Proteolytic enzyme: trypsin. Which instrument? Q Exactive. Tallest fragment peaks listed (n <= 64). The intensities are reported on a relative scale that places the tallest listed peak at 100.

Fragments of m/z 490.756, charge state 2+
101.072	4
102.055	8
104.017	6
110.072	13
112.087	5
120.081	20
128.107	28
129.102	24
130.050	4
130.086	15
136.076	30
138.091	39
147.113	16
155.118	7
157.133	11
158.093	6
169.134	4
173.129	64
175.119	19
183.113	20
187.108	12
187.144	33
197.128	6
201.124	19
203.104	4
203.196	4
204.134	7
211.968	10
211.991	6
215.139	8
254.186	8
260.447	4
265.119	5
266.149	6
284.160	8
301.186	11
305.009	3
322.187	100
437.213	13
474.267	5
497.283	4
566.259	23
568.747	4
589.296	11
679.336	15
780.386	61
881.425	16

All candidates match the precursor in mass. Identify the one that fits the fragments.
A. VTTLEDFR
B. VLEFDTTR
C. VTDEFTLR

Answer: A

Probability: 0.99
Fragment annotation: 175.119 -> y1 | 322.187 -> y2 | 437.213 -> y3 | 566.259 -> y4 | 679.336 -> y5 | 780.386 -> y6 | 881.425 -> y7 | 201.124 -> b2 | 158.093 -> y1-NH3 | 183.113 -> b2-H2O | 284.160 -> b3-H2O | 173.129 -> a2 | 187.144 -> internal-TL-CO | 197.128 -> internal-TL-H2O | 203.104 -> internal-TT | 215.139 -> internal-TL | 102.055 -> E immonium | 112.087 -> R-NH3 immonium | 120.081 -> F immonium